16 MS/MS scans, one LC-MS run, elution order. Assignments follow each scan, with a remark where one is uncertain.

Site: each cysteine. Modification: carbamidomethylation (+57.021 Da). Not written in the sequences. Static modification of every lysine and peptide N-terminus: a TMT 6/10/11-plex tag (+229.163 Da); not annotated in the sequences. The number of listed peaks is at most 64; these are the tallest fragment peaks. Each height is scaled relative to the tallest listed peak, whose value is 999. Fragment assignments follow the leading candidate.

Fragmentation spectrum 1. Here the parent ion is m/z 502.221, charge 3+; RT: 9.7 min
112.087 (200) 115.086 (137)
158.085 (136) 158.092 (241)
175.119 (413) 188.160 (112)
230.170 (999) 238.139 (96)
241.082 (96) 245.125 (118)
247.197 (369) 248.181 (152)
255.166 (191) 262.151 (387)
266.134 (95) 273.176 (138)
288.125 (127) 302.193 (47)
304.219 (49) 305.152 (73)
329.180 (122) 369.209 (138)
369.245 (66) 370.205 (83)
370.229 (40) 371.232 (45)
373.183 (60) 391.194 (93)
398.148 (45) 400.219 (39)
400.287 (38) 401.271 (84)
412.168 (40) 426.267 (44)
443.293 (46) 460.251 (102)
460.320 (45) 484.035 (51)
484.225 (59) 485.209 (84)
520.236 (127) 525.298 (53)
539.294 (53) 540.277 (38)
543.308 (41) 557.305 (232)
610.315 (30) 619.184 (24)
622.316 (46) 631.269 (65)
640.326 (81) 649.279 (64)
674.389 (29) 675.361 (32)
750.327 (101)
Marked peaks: {"y1": 175.12, "y2": 262.15, "y3": 391.19, "y4": 520.24, "y5": 649.28, "y6": 750.33, "y1-NH3": 158.09, "y2-NH3": 245.13, "y3-H2O": 373.18, "y5-H2O": 631.27, "b4-H3PO4 2+": 329.18, "imm R-NH3": 112.09, "tag ion": 230.17}
Peptide: RSS(+79.97)DTEEESR
Probability correct: 0.55
Lower-ranked matches: RS(+79.97)SDTEEESR (confidence 0.40)
These differ only in where the modification sits.
Source protein: Serine/Arginine-related protein 53 (RSRC1, Q96IZ7)

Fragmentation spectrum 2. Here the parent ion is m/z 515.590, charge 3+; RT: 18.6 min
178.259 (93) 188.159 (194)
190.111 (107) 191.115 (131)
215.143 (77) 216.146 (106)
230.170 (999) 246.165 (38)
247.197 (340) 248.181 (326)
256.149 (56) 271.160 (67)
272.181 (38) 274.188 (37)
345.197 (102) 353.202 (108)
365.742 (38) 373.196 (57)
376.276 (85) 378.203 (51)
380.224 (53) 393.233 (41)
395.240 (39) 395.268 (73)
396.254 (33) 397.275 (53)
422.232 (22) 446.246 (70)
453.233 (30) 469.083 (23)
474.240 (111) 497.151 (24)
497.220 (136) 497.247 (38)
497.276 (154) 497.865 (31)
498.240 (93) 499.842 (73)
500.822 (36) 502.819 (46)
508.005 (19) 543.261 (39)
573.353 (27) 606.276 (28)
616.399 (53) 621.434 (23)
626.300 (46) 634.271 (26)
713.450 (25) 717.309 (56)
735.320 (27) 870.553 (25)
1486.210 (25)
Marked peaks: {"y1": 376.28, "y4 2+": 365.74, "b1": 345.20, "b2": 474.24, "b3": 634.27, "y3-NH3": 616.40, "y4-NH3": 713.45, "b4-H3PO4": 717.31, "a2": 446.25, "a3": 606.28, "tag ion": 230.17}
Peptide: DECT(+79.97)PTRK
Probability correct: 0.90
Elemental formula: C55[13C]8H108N15[15N]2O23PS
Theoretical neutral mass: 1543.7471 Da
Source protein: U2 snRNP-associated SURP motif-containing protein (U2SURP, O15042)

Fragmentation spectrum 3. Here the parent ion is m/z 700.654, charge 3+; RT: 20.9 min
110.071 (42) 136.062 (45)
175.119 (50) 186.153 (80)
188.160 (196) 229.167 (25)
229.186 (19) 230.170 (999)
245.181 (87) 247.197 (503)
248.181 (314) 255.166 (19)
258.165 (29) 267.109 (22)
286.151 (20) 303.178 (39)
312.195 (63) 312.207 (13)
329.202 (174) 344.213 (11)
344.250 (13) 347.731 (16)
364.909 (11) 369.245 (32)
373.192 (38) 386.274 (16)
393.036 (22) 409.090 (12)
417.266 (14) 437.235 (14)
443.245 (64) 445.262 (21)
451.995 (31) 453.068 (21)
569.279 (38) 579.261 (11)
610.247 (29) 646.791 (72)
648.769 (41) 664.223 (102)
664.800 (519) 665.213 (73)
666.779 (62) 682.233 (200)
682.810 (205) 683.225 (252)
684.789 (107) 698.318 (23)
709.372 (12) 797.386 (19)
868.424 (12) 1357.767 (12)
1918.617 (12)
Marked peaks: {"y1": 175.12, "y2": 303.18, "y4": 569.28, "y5": 698.32, "y6": 797.39, "y7": 868.42, "b1": 386.27, "y2-NH3": 286.15, "b4-H3PO4 2+": 312.20, "imm H": 110.07, "tag ion": 230.17}
Peptide: RPAS(+79.97)VSSS(+79.97)AAVEHEQR
Probability correct: 0.30
Lower-ranked matches: RPAS(+79.97)VSS(+79.97)SAAVEHEQR (confidence 0.30); RPAS(+79.97)VS(+79.97)SSAAVEHEQR (confidence 0.25); other (confidence 0.15)
These differ only in where the modification sits.
Source protein: Interferon regulatory factor 2-binding protein 2 (IRF2BP2, Q7Z5L9)

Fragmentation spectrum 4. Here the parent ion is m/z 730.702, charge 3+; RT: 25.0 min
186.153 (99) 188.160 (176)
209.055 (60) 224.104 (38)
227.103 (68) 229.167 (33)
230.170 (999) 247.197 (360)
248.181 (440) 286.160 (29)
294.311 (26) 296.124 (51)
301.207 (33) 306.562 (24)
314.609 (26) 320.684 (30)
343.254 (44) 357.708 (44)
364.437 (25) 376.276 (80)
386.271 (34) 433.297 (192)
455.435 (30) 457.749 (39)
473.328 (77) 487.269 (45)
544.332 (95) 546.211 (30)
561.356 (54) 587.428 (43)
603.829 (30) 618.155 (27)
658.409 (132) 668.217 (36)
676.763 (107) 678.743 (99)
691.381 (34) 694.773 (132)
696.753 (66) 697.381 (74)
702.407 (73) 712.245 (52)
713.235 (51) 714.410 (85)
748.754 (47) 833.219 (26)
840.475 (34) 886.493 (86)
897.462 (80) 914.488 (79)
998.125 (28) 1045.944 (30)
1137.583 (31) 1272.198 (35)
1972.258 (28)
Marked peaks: {"y1": 376.28, "y2": 433.30, "y3": 561.36, "y4": 658.41, "b1": 386.27, "b4": 714.41, "b4 2+": 357.71, "b6": 914.49, "b6 2+": 457.75, "y3-NH3": 544.33, "y6-H2O": 840.48, "b4-NH3": 697.38, "b6-NH3": 897.46, "b9-H3PO4": 1137.58, "a6": 886.49, "tag ion": 230.17}
Peptide: RVNDAEPGS(+79.97)PEAPQGK
Probability correct: 0.99
Elemental formula: C84[13C]8H151N24[15N]2O33P
Theoretical neutral mass: 2189.0884 Da
Source protein: ATP-dependent RNA helicase DDX51 (DDX51, Q8N8A6)

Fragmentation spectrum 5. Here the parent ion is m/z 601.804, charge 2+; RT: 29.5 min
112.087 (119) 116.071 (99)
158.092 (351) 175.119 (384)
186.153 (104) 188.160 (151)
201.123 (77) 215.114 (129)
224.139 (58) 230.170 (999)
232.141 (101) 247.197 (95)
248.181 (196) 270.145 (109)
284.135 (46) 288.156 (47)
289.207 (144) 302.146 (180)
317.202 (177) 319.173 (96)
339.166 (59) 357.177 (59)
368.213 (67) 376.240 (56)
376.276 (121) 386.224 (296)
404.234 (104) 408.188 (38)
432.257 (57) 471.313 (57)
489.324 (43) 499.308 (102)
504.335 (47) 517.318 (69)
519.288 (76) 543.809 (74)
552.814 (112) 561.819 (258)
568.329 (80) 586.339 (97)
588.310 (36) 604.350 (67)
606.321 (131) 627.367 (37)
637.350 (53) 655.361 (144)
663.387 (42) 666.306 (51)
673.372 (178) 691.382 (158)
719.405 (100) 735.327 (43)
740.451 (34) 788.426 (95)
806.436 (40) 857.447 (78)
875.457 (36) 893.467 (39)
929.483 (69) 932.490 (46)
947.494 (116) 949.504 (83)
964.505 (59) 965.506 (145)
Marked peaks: {"y1": 175.12, "y2": 232.14, "y3": 319.17, "y4": 432.26, "y5": 519.29, "y6": 606.32, "y7": 719.41, "b1": 317.20, "y1-NH3": 158.09, "y2-NH3": 215.11, "y3-NH3": 302.15, "y6-H2O": 588.31, "y8-H3PO4": 788.43, "b2-H3PO4": 386.22, "b3-H3PO4": 499.31, "b4-H3PO4": 586.34, "b4-H2O": 666.31, "b5-H3PO4": 673.37, "a1": 289.21, "p-H3PO4 2+": 552.81, "int(ISS-H2O)": 270.15, "int(ISS)": 288.16, "imm R-NH3": 112.09, "tag ion": 230.17}
Peptide: SS(+79.97)ISSISGR
Probability correct: 0.90
Elemental formula: C43[13C]4H85N13[15N]O20P
Theoretical neutral mass: 1201.5907 Da
Source protein: Pleckstrin homology-like domain family B member 2 (PHLDB2, Q86SQ0)

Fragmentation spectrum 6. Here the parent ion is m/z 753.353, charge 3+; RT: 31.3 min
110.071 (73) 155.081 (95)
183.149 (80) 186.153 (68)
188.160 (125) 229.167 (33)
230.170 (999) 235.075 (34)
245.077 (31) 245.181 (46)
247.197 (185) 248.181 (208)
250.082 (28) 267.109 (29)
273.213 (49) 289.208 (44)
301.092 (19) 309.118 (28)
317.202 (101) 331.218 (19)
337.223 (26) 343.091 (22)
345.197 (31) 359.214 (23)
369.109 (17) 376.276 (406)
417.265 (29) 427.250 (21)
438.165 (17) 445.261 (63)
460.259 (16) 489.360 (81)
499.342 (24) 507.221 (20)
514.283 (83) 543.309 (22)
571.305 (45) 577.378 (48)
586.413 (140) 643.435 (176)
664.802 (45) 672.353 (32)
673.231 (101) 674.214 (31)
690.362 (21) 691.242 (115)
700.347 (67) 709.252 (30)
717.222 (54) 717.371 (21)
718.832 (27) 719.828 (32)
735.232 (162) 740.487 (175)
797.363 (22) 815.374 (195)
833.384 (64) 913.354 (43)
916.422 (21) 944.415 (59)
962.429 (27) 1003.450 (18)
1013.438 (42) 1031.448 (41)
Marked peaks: {"y1": 376.28, "y2": 489.36, "y2 2+": 245.18, "y3": 586.41, "y4": 643.44, "y5": 740.49, "b1": 317.20, "b2": 445.26, "b6": 913.35, "y15-H2O 2+": 962.43, "b2-H2O": 427.25, "b3-H3PO4": 514.28, "b4-H3PO4": 571.31, "b5-H3PO4": 700.35, "b6-H3PO4": 815.37, "b7-H3PO4": 944.42, "b8-H3PO4": 1031.45, "a1": 289.21, "a2": 417.27, "tag ion": 230.17}
Peptide: SQS(+79.97)GEDESM(+15.99)NQPGPIK
Probability correct: 0.95
Elemental formula: C84[13C]8H151N22[15N]2O37PS
Theoretical neutral mass: 2257.0339 Da
Source protein: Peroxisomal ATPase PEX1 (PEX1, O43933)

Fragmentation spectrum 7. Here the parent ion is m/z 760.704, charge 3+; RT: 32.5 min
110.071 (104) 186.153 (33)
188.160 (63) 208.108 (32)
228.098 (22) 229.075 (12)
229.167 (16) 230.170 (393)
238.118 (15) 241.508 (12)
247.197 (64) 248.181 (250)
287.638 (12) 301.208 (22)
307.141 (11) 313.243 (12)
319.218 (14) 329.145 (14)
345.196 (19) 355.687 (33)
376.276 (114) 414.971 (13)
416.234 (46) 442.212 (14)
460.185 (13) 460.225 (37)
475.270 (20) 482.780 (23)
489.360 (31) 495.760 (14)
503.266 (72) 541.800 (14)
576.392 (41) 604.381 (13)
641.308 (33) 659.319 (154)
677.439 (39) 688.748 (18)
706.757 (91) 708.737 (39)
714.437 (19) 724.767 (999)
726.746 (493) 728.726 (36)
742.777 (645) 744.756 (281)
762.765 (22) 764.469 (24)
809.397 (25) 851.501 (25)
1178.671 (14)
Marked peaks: {"y1": 376.28, "y2": 489.36, "y3": 576.39, "y4": 677.44, "y5": 764.47, "y6": 851.50, "b1": 345.20, "b2": 416.23, "b3": 503.27, "b5-H3PO4": 659.32, "a3": 475.27, "tag ion": 230.17}
Peptide: DASSS(+79.97)PASTASSASSTSLK
Probability correct: 0.50
Lower-ranked matches: DASS(+79.97)SPASTASSASSTSLK (confidence 0.15); DASSSPAS(+79.97)TASSASSTSLK (confidence 0.05); DASSSPASTAS(+79.97)SASSTSLK (confidence 0.05); other (confidence 0.25)
These differ only in where the modification sits.

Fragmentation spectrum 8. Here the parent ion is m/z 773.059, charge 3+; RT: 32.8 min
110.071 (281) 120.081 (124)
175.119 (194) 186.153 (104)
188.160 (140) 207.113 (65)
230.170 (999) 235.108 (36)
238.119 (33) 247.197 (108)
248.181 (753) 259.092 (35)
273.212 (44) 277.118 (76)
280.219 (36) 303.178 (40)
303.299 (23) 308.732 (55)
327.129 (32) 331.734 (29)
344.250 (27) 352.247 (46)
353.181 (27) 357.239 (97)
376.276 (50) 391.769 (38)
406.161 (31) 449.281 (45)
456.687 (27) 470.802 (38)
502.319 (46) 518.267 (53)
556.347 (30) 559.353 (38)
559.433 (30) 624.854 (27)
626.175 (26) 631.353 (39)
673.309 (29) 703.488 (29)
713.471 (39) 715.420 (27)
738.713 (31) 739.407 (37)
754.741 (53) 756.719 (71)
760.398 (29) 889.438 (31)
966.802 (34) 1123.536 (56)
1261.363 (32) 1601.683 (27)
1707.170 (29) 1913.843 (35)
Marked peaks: {"y1": 175.12, "y2": 303.18, "y4": 518.27, "y5": 631.35, "y6": 760.40, "y7": 889.44, "y9": 1123.54, "b3-H3PO4": 713.47, "b3-H3PO4 2+": 357.24, "b5-H3PO4 2+": 449.28, "a1": 559.43, "imm F": 120.08, "tag ion": 230.17}
Peptide: KGS(+79.97)PSAQSFEELQSQR
Probability correct: 0.98
Elemental formula: C90[13C]8H160N25[15N]2O35P
Theoretical neutral mass: 2316.1517 Da
Source protein: Twist-related protein 2 (TWIST2, Q8WVJ9)

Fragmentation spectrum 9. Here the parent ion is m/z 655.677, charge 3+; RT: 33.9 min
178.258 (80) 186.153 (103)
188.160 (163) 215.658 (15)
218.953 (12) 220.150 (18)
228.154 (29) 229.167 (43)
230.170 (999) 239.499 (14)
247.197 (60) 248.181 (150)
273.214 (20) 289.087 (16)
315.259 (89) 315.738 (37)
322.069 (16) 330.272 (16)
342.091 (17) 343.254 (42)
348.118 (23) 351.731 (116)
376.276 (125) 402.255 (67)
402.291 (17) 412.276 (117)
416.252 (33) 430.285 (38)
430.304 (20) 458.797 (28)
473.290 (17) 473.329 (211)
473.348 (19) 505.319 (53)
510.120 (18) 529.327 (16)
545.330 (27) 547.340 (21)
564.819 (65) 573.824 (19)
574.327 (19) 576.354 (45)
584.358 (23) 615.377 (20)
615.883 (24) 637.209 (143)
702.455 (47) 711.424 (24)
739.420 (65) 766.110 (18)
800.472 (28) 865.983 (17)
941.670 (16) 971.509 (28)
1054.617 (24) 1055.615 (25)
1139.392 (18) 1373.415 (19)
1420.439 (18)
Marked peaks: {"y1": 376.28, "y2": 505.32, "y3": 576.35, "y4": 739.42, "b2": 702.46, "b2 2+": 351.73, "b3 2+": 416.25, "b6-H3PO4 2+": 564.82, "tag ion": 230.17}
Peptide: KDELS(+79.97)DYAEK
Probability correct: 0.98
Elemental formula: C75[13C]12H141N15[15N]3O30P
Theoretical neutral mass: 1964.0112 Da
Source protein: Transcriptional regulator ATRX (ATRX, P46100)

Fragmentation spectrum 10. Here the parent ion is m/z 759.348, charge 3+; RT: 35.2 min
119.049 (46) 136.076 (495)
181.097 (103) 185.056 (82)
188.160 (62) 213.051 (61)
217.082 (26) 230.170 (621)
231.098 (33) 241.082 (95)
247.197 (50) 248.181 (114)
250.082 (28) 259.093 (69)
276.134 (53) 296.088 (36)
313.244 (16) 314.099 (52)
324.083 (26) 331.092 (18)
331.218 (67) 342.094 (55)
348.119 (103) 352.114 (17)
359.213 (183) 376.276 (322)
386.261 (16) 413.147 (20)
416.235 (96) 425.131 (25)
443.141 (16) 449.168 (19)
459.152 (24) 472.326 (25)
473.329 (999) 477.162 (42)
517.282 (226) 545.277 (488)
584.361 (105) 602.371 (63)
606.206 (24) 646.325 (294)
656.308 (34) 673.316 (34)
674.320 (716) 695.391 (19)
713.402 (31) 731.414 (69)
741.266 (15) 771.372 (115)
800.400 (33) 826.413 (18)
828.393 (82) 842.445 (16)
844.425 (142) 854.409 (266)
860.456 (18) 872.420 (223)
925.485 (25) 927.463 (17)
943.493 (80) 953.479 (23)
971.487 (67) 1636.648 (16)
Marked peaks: {"y1": 376.28, "y2": 473.33, "y3": 602.37, "y4": 731.41, "y5": 860.46, "b1": 359.21, "b2": 416.24, "b3": 545.28, "b4": 674.32, "b5": 771.37, "b6": 872.42, "b7": 971.49, "y3-H2O": 584.36, "y4-H2O": 713.40, "y5-H2O": 842.45, "b4-H2O": 656.31, "b6-H2O": 854.41, "b7-H2O": 953.48, "a1": 331.22, "a3": 517.28, "a4": 646.33, "a6": 844.43, "a7": 943.49, "int(EE-CO)": 231.10, "int(EE-H2O)": 241.08, "int(EE)": 259.09, "imm Y": 136.08, "tag ion": 230.17}
Peptide: EGEEPTVYS(+79.97)DEEEPK
Probability correct: 0.60
Lower-ranked matches: EGEEPTVY(+79.97)SDEEEPK (confidence 0.40)
These differ only in where the modification sits.
Source protein: Membrane-associated progesterone receptor component 1 (PGRMC1, O00264)

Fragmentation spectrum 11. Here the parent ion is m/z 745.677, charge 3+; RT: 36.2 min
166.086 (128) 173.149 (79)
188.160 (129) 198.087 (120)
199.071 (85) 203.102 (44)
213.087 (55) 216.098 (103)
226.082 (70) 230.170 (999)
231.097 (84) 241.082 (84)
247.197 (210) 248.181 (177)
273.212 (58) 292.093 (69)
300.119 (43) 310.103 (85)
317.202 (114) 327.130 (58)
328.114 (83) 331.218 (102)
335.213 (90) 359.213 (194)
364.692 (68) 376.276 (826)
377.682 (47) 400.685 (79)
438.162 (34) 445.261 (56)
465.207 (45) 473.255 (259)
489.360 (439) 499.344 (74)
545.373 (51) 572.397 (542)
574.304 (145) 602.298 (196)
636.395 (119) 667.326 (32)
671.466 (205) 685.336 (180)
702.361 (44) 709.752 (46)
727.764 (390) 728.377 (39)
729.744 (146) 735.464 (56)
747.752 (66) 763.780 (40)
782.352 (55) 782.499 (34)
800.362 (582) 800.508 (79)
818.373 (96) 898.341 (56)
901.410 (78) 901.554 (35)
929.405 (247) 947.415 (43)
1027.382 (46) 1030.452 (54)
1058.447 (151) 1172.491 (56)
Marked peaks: {"y1": 376.28, "y2": 489.36, "y3": 636.40, "y4": 735.46, "b1": 359.21, "b2": 473.26, "b3": 602.30, "b5": 898.34, "b6": 1027.38, "y3-CH4SO": 572.40, "y4-CH4SO": 671.47, "y5-CH4SO": 800.51, "y6-CH4SO": 901.55, "b4-H3PO4": 685.34, "b5-H3PO4": 800.36, "b6-H3PO4": 929.41, "b7-H3PO4": 1058.45, "b8-H3PO4": 1172.49, "a1": 331.22, "a2": 445.26, "a3": 574.30, "int(NT-H2O)": 198.09, "int(TE-CO)": 203.10, "int(TE-H2O)": 213.09, "int(NT)": 216.10, "int(TE)": 231.10, "tag ion": 230.17}
Peptide: ENET(+79.97)DEENTEVM(+15.99)IK
Probability correct: 0.99
Elemental formula: C83[13C]8H150N19[15N]2O39PS
Theoretical neutral mass: 2234.0067 Da
Source protein: Regulator of nonsense transcripts 2 (UPF2, Q9HAU5)

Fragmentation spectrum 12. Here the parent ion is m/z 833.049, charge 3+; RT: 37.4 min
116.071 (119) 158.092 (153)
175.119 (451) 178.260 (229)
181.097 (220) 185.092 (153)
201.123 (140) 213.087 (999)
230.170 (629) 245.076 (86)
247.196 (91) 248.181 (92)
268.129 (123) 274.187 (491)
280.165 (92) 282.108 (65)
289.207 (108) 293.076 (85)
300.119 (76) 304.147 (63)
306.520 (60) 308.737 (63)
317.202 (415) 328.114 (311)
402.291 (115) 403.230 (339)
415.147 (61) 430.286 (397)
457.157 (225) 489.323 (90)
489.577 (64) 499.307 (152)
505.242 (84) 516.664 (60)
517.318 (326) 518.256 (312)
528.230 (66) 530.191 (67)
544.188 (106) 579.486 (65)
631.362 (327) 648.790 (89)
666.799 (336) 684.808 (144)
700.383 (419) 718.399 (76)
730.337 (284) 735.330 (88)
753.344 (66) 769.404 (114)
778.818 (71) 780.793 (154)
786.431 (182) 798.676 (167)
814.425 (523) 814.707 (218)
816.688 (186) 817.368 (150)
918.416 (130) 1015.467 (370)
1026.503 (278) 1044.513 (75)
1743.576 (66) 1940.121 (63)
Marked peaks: {"y1": 175.12, "y2": 274.19, "y3": 403.23, "y4": 518.26, "y6": 730.34, "y7": 817.37, "y8": 918.42, "y9": 1015.47, "b1": 317.20, "b2": 430.29, "b3": 517.32, "b4": 631.36, "b5": 718.40, "b8": 1044.51, "y1-NH3": 158.09, "b3-H2O": 499.31, "b5-H2O": 700.38, "b6-H2O": 814.43, "b8-H2O": 1026.50, "a1": 289.21, "a2": 402.29, "a3": 489.32, "int(SP)": 185.09, "int(LS)": 201.12, "int(PD)": 213.09, "int(DE)": 245.08, "int(SPD-H2O)": 282.11, "int(SPD)": 300.12, "int(PDD)": 328.11, "int(SPDD)": 415.15, "int(PDDE)": 457.16, "tag ion": 230.17}
Peptide: SLSNSNPDISGT(+79.97)PTSPDDEVR
Probability correct: 0.65
Lower-ranked matches: SLSNSNPDIS(+79.97)GTPTSPDDEVR (confidence 0.25); SLSNS(+79.97)NPDISGTPTSPDDEVR (confidence 0.05)
These differ only in where the modification sits.
Source protein: Dedicator of cytokinesis protein 7 (DOCK7, Q96N67)

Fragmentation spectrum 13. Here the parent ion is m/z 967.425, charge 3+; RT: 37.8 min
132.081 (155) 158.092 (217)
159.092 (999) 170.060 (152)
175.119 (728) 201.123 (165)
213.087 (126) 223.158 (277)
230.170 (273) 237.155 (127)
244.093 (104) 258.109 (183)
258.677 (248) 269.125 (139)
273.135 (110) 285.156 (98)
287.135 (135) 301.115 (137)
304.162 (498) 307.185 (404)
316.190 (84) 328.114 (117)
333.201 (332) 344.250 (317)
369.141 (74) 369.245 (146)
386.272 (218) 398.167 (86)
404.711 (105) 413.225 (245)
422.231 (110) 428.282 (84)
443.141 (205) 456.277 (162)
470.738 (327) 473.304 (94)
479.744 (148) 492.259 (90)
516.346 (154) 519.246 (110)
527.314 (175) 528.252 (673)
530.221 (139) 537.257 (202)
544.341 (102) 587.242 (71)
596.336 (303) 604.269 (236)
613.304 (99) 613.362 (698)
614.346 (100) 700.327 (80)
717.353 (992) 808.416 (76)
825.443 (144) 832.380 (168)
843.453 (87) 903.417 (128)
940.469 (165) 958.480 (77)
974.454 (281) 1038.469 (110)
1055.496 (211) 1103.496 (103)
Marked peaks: {"y1": 175.12, "y2": 304.16, "y5": 604.27, "y6": 717.35, "y7": 832.38, "y8": 903.42, "y9": 974.45, "y10": 1103.50, "b1": 386.27, "b2": 473.30, "b2 2+": 237.16, "b3": 544.34, "y1-NH3": 158.09, "y2-NH3": 287.14, "y4-NH3": 530.22, "y5-NH3": 587.24, "y6-NH3": 700.33, "b2-NH3": 456.28, "b3-NH3": 527.31, "b4-H3PO4": 613.36, "b4-H3PO4 2+": 307.19, "b6-H3PO4": 825.44, "b6-H3PO4 2+": 413.23, "b7-H3PO4": 940.47, "b7-H3PO4 2+": 470.74, "b8-H3PO4": 1055.50, "b8-H3PO4 2+": 528.25, "b10-H3PO4 2+": 613.30, "a3": 516.35, "int(PD)": 213.09, "int(NE)": 244.09, "int(AAD)": 258.11, "int(LGN)": 285.16, "int(GNE)": 301.12, "int(PDD)": 328.11, "int(PDDD)": 443.14, "imm W": 159.09, "tag ion": 230.17}
Peptide: RSAS(+79.97)PDDDLGSSNWEAADLGNEER
Probability correct: 0.95
Elemental formula: C112[13C]4H180N34[15N]O50P
Theoretical neutral mass: 2899.2460 Da
Source protein: Small acidic protein (SMAP, O00193)

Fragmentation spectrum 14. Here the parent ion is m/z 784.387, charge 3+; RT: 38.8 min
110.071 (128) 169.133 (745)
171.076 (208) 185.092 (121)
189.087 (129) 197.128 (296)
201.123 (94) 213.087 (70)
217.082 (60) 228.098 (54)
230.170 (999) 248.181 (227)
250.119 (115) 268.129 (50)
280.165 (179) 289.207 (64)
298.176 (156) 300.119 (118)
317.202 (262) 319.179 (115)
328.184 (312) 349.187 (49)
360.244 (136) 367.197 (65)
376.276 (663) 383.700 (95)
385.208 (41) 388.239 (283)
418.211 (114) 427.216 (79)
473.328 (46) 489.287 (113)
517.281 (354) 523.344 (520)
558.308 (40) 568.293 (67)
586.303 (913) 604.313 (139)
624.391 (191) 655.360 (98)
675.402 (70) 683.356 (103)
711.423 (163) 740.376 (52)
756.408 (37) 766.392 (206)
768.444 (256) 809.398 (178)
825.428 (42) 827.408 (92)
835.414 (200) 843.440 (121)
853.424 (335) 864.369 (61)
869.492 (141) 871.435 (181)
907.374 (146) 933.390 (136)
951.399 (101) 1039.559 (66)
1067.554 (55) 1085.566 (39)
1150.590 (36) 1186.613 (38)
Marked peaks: {"y1": 376.28, "y2": 523.34, "y3": 624.39, "y4": 711.42, "y5": 768.44, "y6": 869.49, "y8": 1085.57, "y9": 1186.61, "b1": 317.20, "b2": 388.24, "b3": 517.28, "b4": 604.31, "y14-H3PO4 2+": 825.43, "b4-H2O": 586.30, "b5-H2O": 683.36, "b7-H3PO4": 871.44, "b7-H2O": 951.40, "b9-H3PO4": 1067.55, "a1": 289.21, "a2": 360.24, "a3": 489.29, "int(PV-CO)": 169.13, "int(TS-H2O)": 171.08, "int(SP)": 185.09, "int(TS)": 189.09, "int(PV)": 197.13, "int(VT)": 201.12, "int(ES)": 217.08, "int(PVT-H2O)": 280.17, "int(PVT)": 298.18, "int(PVTS)": 385.21, "tag ion": 230.17}
Peptide: SAESPTS(+79.97)PVTSETGSTFK
Probability correct: 0.75
Lower-ranked matches: SAESPT(+79.97)SPVTSETGSTFK (confidence 0.20)
These differ only in where the modification sits.
Source protein: A-kinase anchor protein 12 (AKAP12, Q02952)

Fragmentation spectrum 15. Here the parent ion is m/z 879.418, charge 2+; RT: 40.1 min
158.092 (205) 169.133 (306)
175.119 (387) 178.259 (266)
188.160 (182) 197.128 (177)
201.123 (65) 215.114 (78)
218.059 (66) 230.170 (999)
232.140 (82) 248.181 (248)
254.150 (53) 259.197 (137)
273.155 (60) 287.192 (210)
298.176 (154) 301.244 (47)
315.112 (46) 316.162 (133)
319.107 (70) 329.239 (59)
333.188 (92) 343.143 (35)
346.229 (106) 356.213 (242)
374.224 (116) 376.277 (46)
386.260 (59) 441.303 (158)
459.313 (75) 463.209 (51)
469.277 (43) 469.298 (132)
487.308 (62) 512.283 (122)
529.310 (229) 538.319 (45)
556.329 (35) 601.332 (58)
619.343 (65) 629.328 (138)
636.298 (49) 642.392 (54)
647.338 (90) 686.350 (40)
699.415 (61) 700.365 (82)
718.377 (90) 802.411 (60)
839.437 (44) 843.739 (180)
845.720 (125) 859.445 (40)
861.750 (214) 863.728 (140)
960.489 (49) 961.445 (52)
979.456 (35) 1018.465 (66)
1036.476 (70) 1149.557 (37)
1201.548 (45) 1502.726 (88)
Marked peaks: {"y1": 175.12, "y2": 232.14, "y3": 333.19, "y5": 529.31, "y6": 642.39, "y7": 699.42, "y8": 859.45, "b1": 287.19, "b2": 374.22, "b3": 487.31, "b4": 647.34, "b5": 718.38, "y1-NH3": 158.09, "y2-NH3": 215.11, "y3-NH3": 316.16, "y5-NH3": 512.28, "b2-H2O": 356.21, "b3-H2O": 469.30, "b4-H2O": 629.33, "b5-H2O": 700.37, "b7-H3PO4": 961.45, "b8-H3PO4": 1018.47, "a1": 259.20, "a2": 346.23, "a3": 459.31, "a4": 619.34, "int(PV-CO)": 169.13, "int(PV)": 197.13, "int(SL)": 201.12, "int(CG)": 218.06, "int(PVT)": 298.18, "tag ion": 230.17}
Peptide: GSLCAT(+79.97)CGLPVTGR
Probability correct: 0.90
Lower-ranked matches: GS(+79.97)LCATCGLPVTGR (confidence 0.10)
These differ only in where the modification sits.
Elemental formula: C66[13C]4H122N20[15N]O25PS2
Theoretical neutral mass: 1756.8204 Da
Source protein: Transforming growth factor beta-1-induced transcript 1 protein (TGFB1I1, O43294)

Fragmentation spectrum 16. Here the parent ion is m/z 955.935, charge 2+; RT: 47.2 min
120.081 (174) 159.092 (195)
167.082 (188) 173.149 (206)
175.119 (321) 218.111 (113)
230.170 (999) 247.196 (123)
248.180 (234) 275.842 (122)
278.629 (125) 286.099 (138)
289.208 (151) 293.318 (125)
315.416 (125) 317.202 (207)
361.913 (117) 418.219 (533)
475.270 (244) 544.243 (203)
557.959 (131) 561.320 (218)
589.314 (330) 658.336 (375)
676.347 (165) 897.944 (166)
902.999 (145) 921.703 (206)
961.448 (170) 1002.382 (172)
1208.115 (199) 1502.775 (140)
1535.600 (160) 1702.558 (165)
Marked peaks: {"y1": 175.12, "y3": 418.22, "y8": 961.45, "b1": 317.20, "b3": 475.27, "b4": 589.31, "b5-H3PO4": 658.34, "a1": 289.21, "a4": 561.32, "int(PPFSD)": 544.24, "imm F": 120.08, "imm W": 159.09, "tag ion": 230.17}
Peptide: SGTNS(+79.97)PPPPFSDWGR
Probability correct: 0.60
Lower-ranked matches: SGTNSPPPPFS(+79.97)DWGR (confidence 0.40)
These differ only in where the modification sits.
Source protein: F-box only protein 4 (FBXO4, Q9UKT5)

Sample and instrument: The specimen is from Homo sapiens. The sample: strain: SGBS; material: preadipocyte cells; extract: TiO2-enriched phosphopeptides; multiplexed conditions: control and GPR146 knockdown, 3 replicates each. Peptides were generated by digestion with trypsin. Recorded with HCD fragmentation (instrument: Orbitrap Fusion Lumos).